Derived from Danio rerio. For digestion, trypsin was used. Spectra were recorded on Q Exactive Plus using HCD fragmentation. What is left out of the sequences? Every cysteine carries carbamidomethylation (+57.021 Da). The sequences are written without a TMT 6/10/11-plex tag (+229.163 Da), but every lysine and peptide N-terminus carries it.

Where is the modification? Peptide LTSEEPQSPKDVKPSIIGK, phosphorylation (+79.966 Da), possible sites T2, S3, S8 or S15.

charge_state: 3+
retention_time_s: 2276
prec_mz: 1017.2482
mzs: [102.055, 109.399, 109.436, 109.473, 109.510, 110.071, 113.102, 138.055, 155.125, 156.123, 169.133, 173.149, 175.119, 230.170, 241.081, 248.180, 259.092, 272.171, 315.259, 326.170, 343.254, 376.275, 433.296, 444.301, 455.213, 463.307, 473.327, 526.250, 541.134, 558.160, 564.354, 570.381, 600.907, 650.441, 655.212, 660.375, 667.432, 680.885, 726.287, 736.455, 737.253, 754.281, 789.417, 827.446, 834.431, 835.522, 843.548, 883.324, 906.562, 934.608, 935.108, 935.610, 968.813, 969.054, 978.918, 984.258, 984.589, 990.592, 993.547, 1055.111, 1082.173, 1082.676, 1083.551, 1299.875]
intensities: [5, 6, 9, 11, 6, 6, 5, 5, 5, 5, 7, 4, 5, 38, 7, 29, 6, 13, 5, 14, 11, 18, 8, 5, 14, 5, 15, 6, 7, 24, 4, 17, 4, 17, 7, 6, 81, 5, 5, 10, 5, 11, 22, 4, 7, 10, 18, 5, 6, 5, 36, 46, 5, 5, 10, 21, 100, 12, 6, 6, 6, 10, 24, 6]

S8 fits b4 at 660.375 and b5 at 789.417; the alternative, S3, fails to. ion(s): b2 at 444.301, b4 at 660.375 and b5 at 789.417 | fits: S8 | does not fit: T2. When tested against y8++ at 650.441, y6 at 843.548 and y11++ at 935.108, the placement at S8 holds and the placement at S15 does not. The location is S8: LTSEEPQS[Phospho]PKDVKPSIIGK.

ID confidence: high, 99%
Fragment matches:
102.055 → E immonium
230.170 → whole tag
315.259 → a1
343.254 → b1
376.275 → y1
433.296 → y2
444.301 → b2
600.907 → y7++
650.441 → y8++
660.375 → b4
789.417 → b5
843.548 → y6
935.108 → y11++
935.610 → y11++ isotope
984.589 → precursor-H3PO4+++
1055.111 → b13-H3PO4++
1082.173 → y14-H3PO4++
1082.676 → y14-H3PO4++ isotope
1083.551 → b8-H3PO4
1299.875 → y8